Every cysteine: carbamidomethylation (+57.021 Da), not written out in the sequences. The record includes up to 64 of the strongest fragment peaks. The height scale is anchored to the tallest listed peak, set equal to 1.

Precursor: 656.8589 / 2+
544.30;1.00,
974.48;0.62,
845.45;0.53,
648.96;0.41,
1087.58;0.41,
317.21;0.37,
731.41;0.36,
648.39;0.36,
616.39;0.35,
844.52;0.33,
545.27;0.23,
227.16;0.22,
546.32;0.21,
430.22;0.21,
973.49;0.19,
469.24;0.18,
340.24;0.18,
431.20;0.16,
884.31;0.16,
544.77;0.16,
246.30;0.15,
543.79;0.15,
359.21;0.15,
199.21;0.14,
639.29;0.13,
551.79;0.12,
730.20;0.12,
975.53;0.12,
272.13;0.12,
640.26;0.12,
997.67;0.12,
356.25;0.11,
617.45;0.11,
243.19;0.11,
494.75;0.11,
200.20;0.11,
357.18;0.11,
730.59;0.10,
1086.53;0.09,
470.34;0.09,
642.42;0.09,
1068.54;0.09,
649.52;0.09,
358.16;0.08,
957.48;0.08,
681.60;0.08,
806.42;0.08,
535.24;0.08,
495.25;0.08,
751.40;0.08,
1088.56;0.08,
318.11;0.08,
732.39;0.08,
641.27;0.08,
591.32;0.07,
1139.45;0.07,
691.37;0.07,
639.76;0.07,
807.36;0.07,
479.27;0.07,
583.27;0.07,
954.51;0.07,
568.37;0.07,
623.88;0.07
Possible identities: {"LLLENNADIAAR": "99%"}
Modified residues: none
Molecular formula: C56H97N17O19
Calculated mass: 1311.7147 Da
Precursor error: -8.7 ppm
Explained intensity: 30%
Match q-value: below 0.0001
Neutral mass: 1311.703 Da
Residues whose order the peaks leave open: A11-R12
Peak labels: 246.30: y2+, 317.21: y3+, 430.22: y4+, 545.27: y5+, 616.39: y6+, 844.52: y8+, 973.49: y9+, 1086.53: y10+, 543.79: y10++, 227.16: b2+, 340.24: b3+, 469.24: b4+, 583.27: b5+, 1068.54: y10-H2O+, 591.32: y11-H2O++, 751.40: b7-NH3+, 199.21: a2+, 617.45: y6+ M+1

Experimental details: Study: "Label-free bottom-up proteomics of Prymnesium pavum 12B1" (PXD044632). This sample is of Prymnesium parvum origin. The sample: strain: 12B1; material: lyophilized cell pellet; extract: tryptic peptides (urea/SDS lysate). Proteins were proteolysed with trypsin. Peptides were fragmented with CID and the spectra were recorded on Orbitrap Fusion. Fragment tolerance: 0.5 m/z.